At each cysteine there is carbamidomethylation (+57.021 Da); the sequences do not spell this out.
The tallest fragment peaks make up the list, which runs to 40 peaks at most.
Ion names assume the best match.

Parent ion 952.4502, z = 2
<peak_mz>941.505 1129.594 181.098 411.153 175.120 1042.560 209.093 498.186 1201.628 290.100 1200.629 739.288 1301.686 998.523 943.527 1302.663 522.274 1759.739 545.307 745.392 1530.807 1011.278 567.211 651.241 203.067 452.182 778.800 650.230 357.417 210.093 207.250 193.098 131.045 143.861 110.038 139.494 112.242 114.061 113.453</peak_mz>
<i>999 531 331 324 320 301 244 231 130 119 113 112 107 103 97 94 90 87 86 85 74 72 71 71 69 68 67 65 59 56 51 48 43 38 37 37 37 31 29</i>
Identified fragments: y1 (175.120) | y4 (545.307) | y6 (745.392) | y8 (941.505) | y9 (1042.560) | y10 (1129.594) | y11 (1200.629) | y12 (1301.686) | b2-H2O (209.093) | b4-H2O (411.153) | b5-H2O (498.186) | internal SD (203.067) | internal SDS (290.100) | y11 isotope (1201.628)
Plausible peptides:
- [Acetyl]-SPSDSSTASTPVAEQIER [0.90]
Formula: C77H126N22O34
Precursor mass error: +2.7 ppm

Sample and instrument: The biological source of the sample is Homo sapiens. Digestion was done with trypsin. The spectra were recorded with HCD fragmentation.